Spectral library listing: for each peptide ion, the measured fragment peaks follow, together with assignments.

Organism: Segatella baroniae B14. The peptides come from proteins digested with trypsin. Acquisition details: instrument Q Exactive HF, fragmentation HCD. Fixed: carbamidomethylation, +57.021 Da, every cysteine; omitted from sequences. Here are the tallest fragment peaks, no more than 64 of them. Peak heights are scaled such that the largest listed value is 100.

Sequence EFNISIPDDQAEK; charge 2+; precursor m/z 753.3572
```text
[120.081,8] (immonium F)
[129.102,4] (y1-H2O)
[130.086,2] (y1-NH3)
[147.113,4] (y1)
[155.118,2]
[183.113,4] (int IS-H2O)
[200.139,10] (int NI-CO)
[201.123,2] (int IS)
[210.025,2]
[213.086,2] (int PD)
[228.134,6] (int NI)
[231.112,15]
[235.107,2]
[244.091,2] (int DQ)
[249.123,14] (a2)
[258.144,2] (y2-H2O)
[259.107,14] (b2-H2O)
[262.118,8] (int FN)
[276.157,2] (y2)
[277.118,13] (b2)
[286.139,3]
[297.155,8] (int NIS-H2O)
[312.155,6]
[315.166,3] (int NIS)
[328.128,3]
[345.147,3]
[347.191,8] (y3)
[373.150,36] (b3-H2O)
[375.203,2] (int FNI)
[391.160,25] (b3)
[441.212,3]
[456.171,11] (int PDDQ)
[457.240,5] (y4-H2O)
[458.232,11]
[459.225,7]
[460.170,2]
[475.250,22] (y4)
[486.233,3] (b4-H2O)
[504.244,3] (b4)
[527.206,5] (int PDDQA)
[528.243,2]
[538.229,3]
[555.253,6]
[556.242,5]
[573.264,10] (b5-H2O)
[590.277,28] (y5)
[641.328,2]
[656.251,9] (int PDDQAE)
[669.322,2]
[674.261,4]
[686.352,2] (b6-H2O)
[705.302,5] (y6)
[751.370,2]
[784.346,9] (y7-H2O)
[802.356,100] (y7)
[822.410,2]
[823.414,3]
[915.440,10] (y8)
[951.468,3]
[1002.472,26] (y9)
[1115.554,4] (y10)
[1120.578,2]
[1121.577,5]
[1229.600,2] (y11)
```
Reliability: high, 99%

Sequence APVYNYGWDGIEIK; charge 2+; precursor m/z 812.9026
```text
[129.102,20] (y1-H2O)
[130.086,15] (y1-NH3)
[136.076,32] (immonium Y)
[141.102,56] (a2)
[147.113,27] (y1)
[159.091,7] (immonium W)
[169.097,100] (b2)
[169.133,43] (int PV-CO)
[197.128,35] (int PV)
[235.144,10] (int VY-CO)
[240.171,9] (a3)
[250.119,6] (int YN-CO)
[250.154,12] (b3-H2O)
[260.197,33] (y2)
[263.139,5] (int VY)
[268.165,54] (b3)
[278.113,19] (int YN)
[300.154,8] (int GIE)
[360.192,25] (int PVY)
[365.183,6]
[371.228,24] (y3-H2O)
[386.209,5]
[389.238,22] (y3)
[403.236,22] (a4)
[415.181,6] (int DGIE)
[431.230,17] (b4)
[441.173,5] (int YNY)
[457.207,5]
[474.234,16] (int PVYN)
[500.253,11]
[501.250,7]
[502.324,6] (y4)
[522.192,5]
[528.247,15] (b5-NH3)
[545.272,17] (b5)
[559.345,69] (y5)
[609.308,5]
[637.300,9] (int PVYNY)
[658.285,7]
[663.313,8]
[674.374,32] (y6)
[680.342,9] (a6)
[691.312,6] (b6-NH3)
[708.336,12] (b6)
[748.330,6] (b7-NH3)
[771.367,5]
[777.386,17] (y13(2+))
[821.344,6]
[860.453,22] (y7)
[917.473,92] (y8)
[918.488,24]
[934.419,6]
[935.390,6]
[952.389,5]
[1066.468,5] (b9)
[1080.536,59] (y9)
[1099.549,7]
[1123.482,10] (b10)
[1177.552,11] (y10-NH3)
[1194.578,71] (y10)
[1340.618,9] (y11-NH3)
[1357.641,90] (y11)
[1365.621,6] (b12)
[1456.710,30] (y12)
```
Reliability: high, 99%